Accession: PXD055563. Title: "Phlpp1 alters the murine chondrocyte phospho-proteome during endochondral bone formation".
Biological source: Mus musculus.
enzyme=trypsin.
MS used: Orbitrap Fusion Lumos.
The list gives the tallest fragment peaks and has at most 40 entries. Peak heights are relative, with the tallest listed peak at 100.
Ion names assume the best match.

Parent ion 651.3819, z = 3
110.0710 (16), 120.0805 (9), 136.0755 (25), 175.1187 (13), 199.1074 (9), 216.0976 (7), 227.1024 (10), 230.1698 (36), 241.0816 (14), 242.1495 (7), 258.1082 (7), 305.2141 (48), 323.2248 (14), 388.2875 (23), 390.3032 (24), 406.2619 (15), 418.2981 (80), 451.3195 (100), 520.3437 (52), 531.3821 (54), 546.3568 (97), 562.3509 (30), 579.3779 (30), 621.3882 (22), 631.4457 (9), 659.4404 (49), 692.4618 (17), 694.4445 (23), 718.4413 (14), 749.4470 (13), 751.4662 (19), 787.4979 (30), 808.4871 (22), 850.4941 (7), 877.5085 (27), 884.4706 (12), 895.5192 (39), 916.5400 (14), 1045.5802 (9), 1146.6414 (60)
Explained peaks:
mz,ion
451.3195,y1
546.3568,b2
418.2981,b1
659.4404,b3
305.2141,tag ion
579.3779,y2
562.3509,y2-NH3
787.4979,b4
390.3032,a1
692.4618,y3
916.5400,b5
1045.5802,b6
631.4457,a3
242.1495,QL internal
216.0976,SQ internal
258.1082,QE internal
Ranking: {"[TMTpro]-LQLQEESQLQK[TMTpro]": "99%"}
PTMs: a TMTpro tag on the N-terminus and a TMTpro tag on K11 | Formula: C73[13C]14H148N18[15N]4O27 | Matched intensity: 51% | Bonds covered: 9 of 10 | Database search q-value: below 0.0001 | Species: Mus musculus | Measured neutral mass: 1951.124 Da | Order taken from the database: S7-Q8